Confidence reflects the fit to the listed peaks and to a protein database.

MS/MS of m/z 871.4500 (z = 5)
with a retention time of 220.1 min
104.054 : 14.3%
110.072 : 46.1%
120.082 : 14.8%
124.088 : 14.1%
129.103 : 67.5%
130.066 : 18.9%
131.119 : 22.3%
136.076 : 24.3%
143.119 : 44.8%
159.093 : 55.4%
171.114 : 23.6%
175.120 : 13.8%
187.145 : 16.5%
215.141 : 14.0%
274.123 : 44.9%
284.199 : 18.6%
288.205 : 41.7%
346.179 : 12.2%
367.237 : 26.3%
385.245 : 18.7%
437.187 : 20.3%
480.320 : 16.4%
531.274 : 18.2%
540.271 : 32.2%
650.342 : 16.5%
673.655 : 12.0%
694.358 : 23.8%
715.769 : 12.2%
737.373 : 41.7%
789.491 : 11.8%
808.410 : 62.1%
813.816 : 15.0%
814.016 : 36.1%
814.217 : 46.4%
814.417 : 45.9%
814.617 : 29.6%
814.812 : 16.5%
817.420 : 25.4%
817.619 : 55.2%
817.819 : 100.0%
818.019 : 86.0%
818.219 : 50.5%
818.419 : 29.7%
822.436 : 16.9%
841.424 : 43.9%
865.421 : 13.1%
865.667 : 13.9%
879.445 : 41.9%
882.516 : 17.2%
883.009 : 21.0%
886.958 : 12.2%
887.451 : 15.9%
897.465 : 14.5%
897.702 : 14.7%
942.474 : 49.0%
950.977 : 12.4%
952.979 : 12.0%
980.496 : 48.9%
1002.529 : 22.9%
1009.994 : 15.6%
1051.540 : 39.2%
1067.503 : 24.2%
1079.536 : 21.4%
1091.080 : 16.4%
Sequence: KRGILTLKYPIEHGIVTNWDDMEKIWHHTFYNELR (0.90)
Modified residues: none
Molecular formula: C201H302N54O53S
Error: -4.2 ppm
Backbone bonds with an ion: 11 of 34
Annotated peaks:
immonium M	104.054
immonium H	110.072
immonium F	120.082
immonium Y	136.076
immonium W	159.093
y1	175.120
int GIL	284.199
y2	288.205
int GILT	385.245
y8-H2O²⁺	531.274
y8²⁺	540.271
y15³⁺	673.655
y5	694.358
y33⁵⁺	814.617
y33⁵⁺ M+1	814.812
y12²⁺	822.436
y6	841.424
y13²⁺	886.958
y7	942.474
y15²⁺	1009.994
y16²⁺	1067.503
y8	1079.536

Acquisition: The analysed material came from Homo sapiens. Sample conditions: material: peripheral blood mononuclear cells; treatment: inflammatory stimulation plus dexamethasone; extract: cytoplasmic proteins. Fragmentation: HCD.